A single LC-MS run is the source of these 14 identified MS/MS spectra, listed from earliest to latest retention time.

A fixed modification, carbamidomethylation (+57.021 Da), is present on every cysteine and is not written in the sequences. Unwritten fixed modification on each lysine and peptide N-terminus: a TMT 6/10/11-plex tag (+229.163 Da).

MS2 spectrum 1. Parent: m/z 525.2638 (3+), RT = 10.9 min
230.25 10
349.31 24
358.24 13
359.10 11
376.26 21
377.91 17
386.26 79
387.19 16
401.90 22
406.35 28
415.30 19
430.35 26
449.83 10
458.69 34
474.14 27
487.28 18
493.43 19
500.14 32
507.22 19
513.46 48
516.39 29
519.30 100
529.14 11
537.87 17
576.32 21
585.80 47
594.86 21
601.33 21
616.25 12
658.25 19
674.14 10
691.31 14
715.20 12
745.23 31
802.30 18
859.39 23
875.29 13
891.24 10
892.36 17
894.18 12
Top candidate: LDASEGGGGTNPGGR
Reliability: high, 99%
Peaks accounted for:
358.24	y8++
386.26	y4
387.19	y4 iso1
415.30	y10++
430.35	b7++ or a2
449.83	b8-H2O++
458.69	b8++
487.28	b9++
500.14	y5
519.30	precursor-H2O+++
537.87	b10++
585.80	b11-H2O++
594.86	b11++
601.33	y6
616.25	b4 or y14++
658.25	y7
691.31	b14-H2O++
715.20	y8
745.23	b5
802.30	b6
859.39	b7

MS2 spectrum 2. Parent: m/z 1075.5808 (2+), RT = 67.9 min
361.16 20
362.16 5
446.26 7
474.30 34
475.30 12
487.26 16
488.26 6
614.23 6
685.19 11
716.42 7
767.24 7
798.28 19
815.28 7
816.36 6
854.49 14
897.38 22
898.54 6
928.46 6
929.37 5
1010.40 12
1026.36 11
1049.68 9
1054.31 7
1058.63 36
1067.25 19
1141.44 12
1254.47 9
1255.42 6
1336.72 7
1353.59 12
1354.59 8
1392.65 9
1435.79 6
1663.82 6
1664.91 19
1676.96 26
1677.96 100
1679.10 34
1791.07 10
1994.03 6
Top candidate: MIPSTSQTFLVNDLAAGR
Reliability: fairly high, 90%
Peaks accounted for:
361.16	b1
362.16	b1 iso1
446.26	a2
474.30	b2
475.30	b2 iso1
487.26	y5
488.26	y5 iso1
716.42	y7
815.28	y8
928.46	y9
1058.63	b8-NH3
1663.82	b13
1676.96	y16

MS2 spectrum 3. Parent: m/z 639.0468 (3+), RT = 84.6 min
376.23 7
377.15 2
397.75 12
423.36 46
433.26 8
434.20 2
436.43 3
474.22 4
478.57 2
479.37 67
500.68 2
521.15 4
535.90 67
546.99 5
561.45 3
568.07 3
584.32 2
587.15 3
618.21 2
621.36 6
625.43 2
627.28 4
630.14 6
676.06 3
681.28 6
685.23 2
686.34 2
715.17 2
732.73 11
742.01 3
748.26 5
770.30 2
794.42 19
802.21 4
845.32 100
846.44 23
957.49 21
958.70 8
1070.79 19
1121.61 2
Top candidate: QPILIYIPPYAELR
Reliability: fairly high, 90%
Peaks accounted for:
397.75	b5++
423.36	y7++
479.37	b6++ or y8++
535.90	b7++
584.32	b8++
681.28	b4
748.26	y6
794.42	b5
845.32	y7
846.44	y7 iso1
957.49	b6
1121.61	y9

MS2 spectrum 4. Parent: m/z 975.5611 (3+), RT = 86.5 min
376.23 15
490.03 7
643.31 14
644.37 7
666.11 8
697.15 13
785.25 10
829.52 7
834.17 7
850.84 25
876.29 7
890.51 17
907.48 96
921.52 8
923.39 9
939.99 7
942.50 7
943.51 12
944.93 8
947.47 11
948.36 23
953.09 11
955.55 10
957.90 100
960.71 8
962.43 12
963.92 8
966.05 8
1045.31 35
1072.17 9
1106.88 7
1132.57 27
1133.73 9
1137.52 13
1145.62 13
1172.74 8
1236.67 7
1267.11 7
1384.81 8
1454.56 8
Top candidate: SFAMSAVITEGVKPTLSELEK
Reliability: fairly high, 90%
Peaks accounted for:
376.23	y1
890.51	b13++
923.39	b7
944.93	y13++
947.47	y6
1137.52	b9
1145.62	y8

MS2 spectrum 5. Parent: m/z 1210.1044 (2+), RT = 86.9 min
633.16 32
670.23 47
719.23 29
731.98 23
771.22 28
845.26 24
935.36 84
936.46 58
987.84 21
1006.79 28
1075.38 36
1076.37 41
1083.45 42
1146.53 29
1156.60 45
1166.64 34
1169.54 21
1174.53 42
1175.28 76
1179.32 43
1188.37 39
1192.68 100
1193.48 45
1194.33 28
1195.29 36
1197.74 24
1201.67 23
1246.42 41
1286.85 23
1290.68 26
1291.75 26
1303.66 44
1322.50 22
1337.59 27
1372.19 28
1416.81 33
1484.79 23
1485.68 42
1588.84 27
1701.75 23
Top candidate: TMEQLENVYFPWVSQYR
Reliability: fairly high, 90%
Peaks accounted for:
719.23	b4
935.36	y7
936.46	y7 iso1
1075.38	b7
1146.53	a8
1174.53	b8
1337.59	b9
1484.79	b10

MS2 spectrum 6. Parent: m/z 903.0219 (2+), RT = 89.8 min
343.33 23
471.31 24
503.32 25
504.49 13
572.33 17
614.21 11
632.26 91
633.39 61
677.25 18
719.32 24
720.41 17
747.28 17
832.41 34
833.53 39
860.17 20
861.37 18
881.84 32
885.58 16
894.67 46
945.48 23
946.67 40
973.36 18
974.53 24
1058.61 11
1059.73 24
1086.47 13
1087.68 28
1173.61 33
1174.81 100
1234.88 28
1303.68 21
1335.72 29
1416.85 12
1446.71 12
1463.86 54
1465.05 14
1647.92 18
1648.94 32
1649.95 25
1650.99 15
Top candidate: IQTFLLLDEISQR
Reliability: high, 99%
Peaks accounted for:
343.33	b1
471.31	b2
503.32	y4
572.33	b3
614.21	y5-H2O
632.26	y5
719.32	b4
747.28	y6
832.41	b5
945.48	b6
973.36	y8
1058.61	b7
1086.47	y9
1173.61	b8

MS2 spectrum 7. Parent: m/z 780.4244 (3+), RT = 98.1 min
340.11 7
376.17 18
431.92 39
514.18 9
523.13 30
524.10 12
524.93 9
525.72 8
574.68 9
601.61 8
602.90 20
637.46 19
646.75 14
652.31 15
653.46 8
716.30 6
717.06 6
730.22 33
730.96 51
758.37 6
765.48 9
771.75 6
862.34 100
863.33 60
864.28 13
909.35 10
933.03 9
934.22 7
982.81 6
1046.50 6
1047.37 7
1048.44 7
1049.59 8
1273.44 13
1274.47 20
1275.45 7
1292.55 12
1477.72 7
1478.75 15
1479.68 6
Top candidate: LVLTCMAEGSWPLEFK
Reliability: fairly high, 90%
Peaks accounted for:
376.17	y1
431.92	y5++
523.13	y2
524.10	y2 iso1
574.68	b8++
602.90	b9++
637.46	b10-H2O++
646.75	b10++
652.31	y3
653.46	y3 iso1
730.22	b11-H2O++
765.48	y4
862.34	y5
863.33	y5 iso1
909.35	b14++
982.81	b15++
1273.44	b10-H2O
1477.72	b11

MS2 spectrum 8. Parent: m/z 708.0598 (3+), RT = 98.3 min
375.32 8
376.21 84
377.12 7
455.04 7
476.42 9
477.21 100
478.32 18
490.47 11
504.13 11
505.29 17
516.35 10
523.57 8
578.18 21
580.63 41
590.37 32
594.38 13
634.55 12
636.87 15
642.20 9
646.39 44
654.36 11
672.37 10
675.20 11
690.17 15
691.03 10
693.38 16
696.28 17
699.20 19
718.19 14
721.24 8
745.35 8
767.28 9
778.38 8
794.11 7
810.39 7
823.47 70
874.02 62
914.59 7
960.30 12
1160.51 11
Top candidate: DTLQCIAEMLQITK
Reliability: fairly high, 90%
Peaks accounted for:
376.21	y1
377.12	y1 iso1
477.21	y2
478.32	y2 iso1
516.35	b7++
580.63	b8++
590.37	y3
646.39	b9++
718.19	y10++ or y4
767.28	b11++
823.47	b12++
874.02	b13++
960.30	b6
1160.51	b8

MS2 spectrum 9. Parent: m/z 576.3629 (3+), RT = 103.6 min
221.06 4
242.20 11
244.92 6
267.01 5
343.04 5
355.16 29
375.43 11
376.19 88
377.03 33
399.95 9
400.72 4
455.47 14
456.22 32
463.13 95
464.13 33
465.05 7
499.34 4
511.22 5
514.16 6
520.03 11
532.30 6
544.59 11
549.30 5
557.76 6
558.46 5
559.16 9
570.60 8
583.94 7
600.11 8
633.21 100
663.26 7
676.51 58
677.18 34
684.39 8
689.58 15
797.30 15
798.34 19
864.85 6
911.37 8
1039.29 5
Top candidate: IPEDILQLLSK
Reliability: high, 99%
Peaks accounted for:
343.04	b1
376.19	y1
456.22	b6++
463.13	y2
464.13	y2 iso1
520.03	b7++
559.16	y3-NH3
570.60	precursor-H2O+++
633.21	b9++
676.51	b10++
684.39	b4
689.58	y4
797.30	b5

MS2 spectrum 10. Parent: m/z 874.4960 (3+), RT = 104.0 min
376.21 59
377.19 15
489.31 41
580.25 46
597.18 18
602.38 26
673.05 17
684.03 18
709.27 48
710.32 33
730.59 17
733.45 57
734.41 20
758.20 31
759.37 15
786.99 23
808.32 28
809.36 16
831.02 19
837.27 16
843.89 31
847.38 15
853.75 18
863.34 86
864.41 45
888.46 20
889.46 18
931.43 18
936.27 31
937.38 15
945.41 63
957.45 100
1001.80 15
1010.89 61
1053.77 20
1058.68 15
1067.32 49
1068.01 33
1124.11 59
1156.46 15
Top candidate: FSSALQPGTLLDLLQVEGM[Oxidation]K
Reliability: fairly high, 90%
Peaks accounted for:
376.21	y1
580.25	y3
673.05	b11++
709.27	y4
730.59	b12++
786.99	b13++
808.32	y5
809.36	y5 iso1
843.89	b14++
863.34	b6
864.41	b6 iso1
936.27	y6
937.38	y6 iso1
957.45	b16++

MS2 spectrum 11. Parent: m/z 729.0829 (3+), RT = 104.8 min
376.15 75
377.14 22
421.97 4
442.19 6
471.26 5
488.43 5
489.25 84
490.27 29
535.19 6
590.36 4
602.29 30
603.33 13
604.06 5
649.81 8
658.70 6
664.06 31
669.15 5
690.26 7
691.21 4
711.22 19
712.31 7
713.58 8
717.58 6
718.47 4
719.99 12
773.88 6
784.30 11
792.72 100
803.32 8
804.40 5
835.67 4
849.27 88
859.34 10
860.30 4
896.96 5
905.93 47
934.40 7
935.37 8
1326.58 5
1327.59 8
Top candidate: LVTFLMDNYQEILK
Reliability: high, 99%
Peaks accounted for:
376.15	y1
377.14	y1 iso1
442.19	b2
471.26	y2-H2O
489.25	y2
490.27	y2 iso1
602.29	y3
603.33	y3 iso1
664.06	b9++
690.26	b4
792.72	b11++
803.32	b5
804.40	b5 iso1
849.27	b12++
859.34	y5
860.30	y5 iso1
905.93	b13++
934.40	b6
1326.58	b9

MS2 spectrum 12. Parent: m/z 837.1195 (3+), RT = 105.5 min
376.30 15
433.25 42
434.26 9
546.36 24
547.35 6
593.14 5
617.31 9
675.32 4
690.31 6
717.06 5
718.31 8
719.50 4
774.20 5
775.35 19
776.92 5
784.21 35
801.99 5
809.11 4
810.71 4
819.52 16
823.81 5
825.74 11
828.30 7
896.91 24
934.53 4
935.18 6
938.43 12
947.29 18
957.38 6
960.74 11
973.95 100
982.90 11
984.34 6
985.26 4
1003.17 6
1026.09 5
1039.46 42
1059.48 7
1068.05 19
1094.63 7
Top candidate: VSAGNDMACLTTDLLTALGK
Reliability: fairly high, 90%
Peaks accounted for:
376.30	y1
433.25	y2
434.26	y2 iso1
546.36	y3
547.35	y3 iso1
617.31	y4
675.32	b11++
718.31	y5
719.50	y5 iso1
896.91	b15++
938.43	b16-H2O++ or b16-NH3++
947.29	b16++ or a8
957.38	b8-H2O
982.90	b17++
1039.46	b18++
1059.48	y8

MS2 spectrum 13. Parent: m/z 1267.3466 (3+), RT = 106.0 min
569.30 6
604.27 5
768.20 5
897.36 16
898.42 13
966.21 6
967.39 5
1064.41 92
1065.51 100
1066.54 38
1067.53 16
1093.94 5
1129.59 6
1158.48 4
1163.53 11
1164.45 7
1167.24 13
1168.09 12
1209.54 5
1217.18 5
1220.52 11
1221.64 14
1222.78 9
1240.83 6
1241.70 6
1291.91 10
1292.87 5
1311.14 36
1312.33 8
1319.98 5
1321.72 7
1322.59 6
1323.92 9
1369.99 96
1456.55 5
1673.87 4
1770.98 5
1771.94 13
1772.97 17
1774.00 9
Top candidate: LLIAQEPLYQCLVTTETFETGVPFSDLEK
Reliability: fairly high, 90%
Peaks accounted for:
569.30	b3
897.36	b6
1064.41	y7
1065.51	y17++
1163.53	y8
1164.45	y8 iso1
1220.52	y9
1321.72	y10
1322.59	y10 iso1
1770.98	b13

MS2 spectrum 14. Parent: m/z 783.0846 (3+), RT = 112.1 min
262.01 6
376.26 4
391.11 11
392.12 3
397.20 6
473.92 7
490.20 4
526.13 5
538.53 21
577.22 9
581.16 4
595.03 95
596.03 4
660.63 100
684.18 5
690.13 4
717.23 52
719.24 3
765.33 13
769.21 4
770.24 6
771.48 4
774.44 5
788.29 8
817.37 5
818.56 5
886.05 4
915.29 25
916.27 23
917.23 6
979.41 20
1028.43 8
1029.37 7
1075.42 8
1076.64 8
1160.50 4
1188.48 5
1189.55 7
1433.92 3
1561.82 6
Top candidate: LFPMVEEIMLQPLWESR
Reliability: fairly high, 90%
Peaks accounted for:
262.01	y2
391.11	y3
392.12	y3 iso1
490.20	b2
538.53	b7++
577.22	y4
595.03	b8++
660.63	b9++
690.13	y5
717.23	b10++
769.21	y6-H2O
770.24	y6-NH3
817.37	b5
886.05	b13++
915.29	y7
979.41	b14++
1028.43	y8
1029.37	y8 iso1
1075.42	b7
1188.48	b8

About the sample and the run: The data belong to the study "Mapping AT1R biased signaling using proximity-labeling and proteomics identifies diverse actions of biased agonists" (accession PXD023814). Species of origin: Homo sapiens. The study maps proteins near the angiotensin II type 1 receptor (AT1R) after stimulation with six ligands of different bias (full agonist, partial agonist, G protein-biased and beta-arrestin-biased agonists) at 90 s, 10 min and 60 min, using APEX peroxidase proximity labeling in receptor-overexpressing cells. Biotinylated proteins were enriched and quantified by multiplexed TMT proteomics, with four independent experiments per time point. Sample details: material: cells (streptavidin-enriched proximity-labeled proteins); genotype: doxycycline-inducible AT1R-APEX overexpression; extract: biotin-streptavidin enrichment; method: TMT multiplexed labeling, Orbitrap. Protein digestion was performed with trypsin. Peptide fragmentation: CID. Fragments were measured at unit resolution, so match them within 0.5 m/z.